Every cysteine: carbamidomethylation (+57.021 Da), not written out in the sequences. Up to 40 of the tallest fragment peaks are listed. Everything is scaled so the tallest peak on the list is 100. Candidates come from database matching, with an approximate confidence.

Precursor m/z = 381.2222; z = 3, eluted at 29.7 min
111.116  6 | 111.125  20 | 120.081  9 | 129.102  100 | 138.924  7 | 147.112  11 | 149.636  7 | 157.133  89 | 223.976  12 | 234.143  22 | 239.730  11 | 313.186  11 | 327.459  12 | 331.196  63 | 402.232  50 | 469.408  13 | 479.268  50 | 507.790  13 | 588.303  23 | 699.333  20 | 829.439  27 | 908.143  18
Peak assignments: 147.112 y1+; 234.143 y2+; 331.196 y3+; 402.232 y4+; 588.303 y6+; 829.439 y8+; 479.268 y9++; 129.102 y1-H2O+; 313.186 y3-H2O+; 699.333 y7-NH3+; 157.133 a2+
Best candidate: LAKLQGEAPSK (0.99)
Modifications: none
Elemental formula: C50H88N14O16
Calculated mass: 1140.6503 Da
Share of listed intensity explained: 79%
Bonds covered: 7 of 10
Protein's organism: Homo sapiens
Neutral mass: 1140.645 Da
Order not shown by the fragments: L1-A2, L4-Q5, G6-E7

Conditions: The sample was obtained from Homo sapiens. MS/MS fragmentation: HCD.